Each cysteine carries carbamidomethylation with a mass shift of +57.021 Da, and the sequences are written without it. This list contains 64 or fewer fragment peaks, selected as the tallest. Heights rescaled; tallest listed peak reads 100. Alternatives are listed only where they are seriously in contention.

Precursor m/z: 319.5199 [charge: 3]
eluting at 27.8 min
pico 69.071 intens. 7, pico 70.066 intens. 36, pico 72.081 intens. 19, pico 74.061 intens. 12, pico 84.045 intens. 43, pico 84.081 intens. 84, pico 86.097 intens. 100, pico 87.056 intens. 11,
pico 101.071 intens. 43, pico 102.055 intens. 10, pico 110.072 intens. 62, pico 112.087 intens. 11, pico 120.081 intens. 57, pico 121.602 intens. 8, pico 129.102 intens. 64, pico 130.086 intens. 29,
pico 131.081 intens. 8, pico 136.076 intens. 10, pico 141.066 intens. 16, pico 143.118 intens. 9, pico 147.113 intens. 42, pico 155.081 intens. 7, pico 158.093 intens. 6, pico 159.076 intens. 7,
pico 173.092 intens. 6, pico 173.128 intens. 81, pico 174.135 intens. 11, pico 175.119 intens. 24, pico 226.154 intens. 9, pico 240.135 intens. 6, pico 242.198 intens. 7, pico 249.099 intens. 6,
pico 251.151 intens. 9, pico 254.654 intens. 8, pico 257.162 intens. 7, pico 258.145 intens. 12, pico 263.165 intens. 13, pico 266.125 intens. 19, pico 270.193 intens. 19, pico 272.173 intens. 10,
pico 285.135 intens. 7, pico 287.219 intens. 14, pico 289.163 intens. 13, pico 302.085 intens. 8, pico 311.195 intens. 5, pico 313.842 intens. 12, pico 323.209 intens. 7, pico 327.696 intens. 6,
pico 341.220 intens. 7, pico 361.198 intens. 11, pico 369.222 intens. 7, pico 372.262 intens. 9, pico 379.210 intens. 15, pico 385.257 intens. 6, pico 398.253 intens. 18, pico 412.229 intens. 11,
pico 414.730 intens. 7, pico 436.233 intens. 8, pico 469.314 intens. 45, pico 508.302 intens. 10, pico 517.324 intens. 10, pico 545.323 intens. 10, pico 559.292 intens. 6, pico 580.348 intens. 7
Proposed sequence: RLQFHQK
Match confidence: very likely, 95%
Modifications: none; Bonds covered: 4 of 6; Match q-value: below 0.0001; Protein match: Protein ITPRID2 (ITPRID2, P28290); Stretches of unproven order: R1-L2, H5-Q6
Marked peaks:
m/z 86.097: immonium L/I
m/z 84.081: immonium K-NH3
m/z 129.102: y1-H2O
m/z 110.072: immonium H
m/z 120.081: immonium F
m/z 84.045: immonium Q-NH3
m/z 101.071: immonium Q
m/z 147.113: y1
m/z 130.086: y1-NH3
m/z 270.193: b2
m/z 398.253: b3
m/z 74.061: y1++
m/z 258.145: y2-NH3
m/z 313.842: p-NH3+++
m/z 412.229: y3
m/z 112.087: immonium R-NH3
m/z 545.323: b4
m/z 517.324: a4
m/z 257.162: y2-H2O
m/z 242.198: a2
m/z 559.292: y4

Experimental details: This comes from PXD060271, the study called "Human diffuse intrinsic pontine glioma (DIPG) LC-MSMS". The sample under study is from Homo sapiens. Conditions of this sample: material: cells; extract: anti-Flag immunoprecipitation. Peptides were produced with trypsin as the protease. These are HCD spectra acquired on Q Exactive HF.